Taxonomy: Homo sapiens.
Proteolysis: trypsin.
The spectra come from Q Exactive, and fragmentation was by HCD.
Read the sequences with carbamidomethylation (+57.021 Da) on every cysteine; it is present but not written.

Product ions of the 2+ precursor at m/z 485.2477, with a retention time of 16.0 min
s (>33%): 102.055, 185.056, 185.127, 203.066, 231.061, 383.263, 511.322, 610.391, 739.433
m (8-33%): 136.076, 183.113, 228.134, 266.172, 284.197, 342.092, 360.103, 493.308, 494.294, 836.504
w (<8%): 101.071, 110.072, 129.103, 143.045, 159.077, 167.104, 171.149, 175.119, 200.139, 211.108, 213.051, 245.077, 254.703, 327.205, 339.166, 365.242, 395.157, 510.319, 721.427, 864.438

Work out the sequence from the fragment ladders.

The precursor sits at m/z 485.2477 with charge 2+, so the neutral mass is 968.481 Da.

The y ladder begins at 19.018 (water plus a proton) and is read from the C-terminus:
y1 185.127: +166.109 = R(+10.01)
y2 284.197: +99.070 = V
y3 383.263: +99.066 = V
y4 511.322: +128.059 = Q
y5 610.391: +99.069 = V
y6 739.433: +129.042 = E
Intact peptide (MH+) less the final y ion: 230.06 = a mass that would fit D + D

From a start of one proton (1.007), the b ions read from the N-terminal end:
b2 231.061: +230.054 = a mass that would fit D + D
b3 360.103: +129.042 = E

Combined: [gap 230.054]EVQVVR(+10). These steps give only the mass of each gap.

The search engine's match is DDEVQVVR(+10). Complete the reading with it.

- DD: calculated 230.054, observed 230.054
Calculated mass 968.480 Da; observed 968.481 Da.

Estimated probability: 0.99
Peak labels: 101.07 Imm-Q; 102.06 Imm-E; 185.13 y1; 200.14 int VQ-CO; 203.07 a2; 213.05 b2-H2O; 228.13 int VQ; 231.06 b2; 245.08 int DE; 284.20 y2; 327.21 int VQV; 342.09 b3-H2O; 360.10 b3; 383.26 y3; 494.29 y4-NH3; 511.32 y4; 610.39 y5; 721.43 y6-H2O; 739.43 y6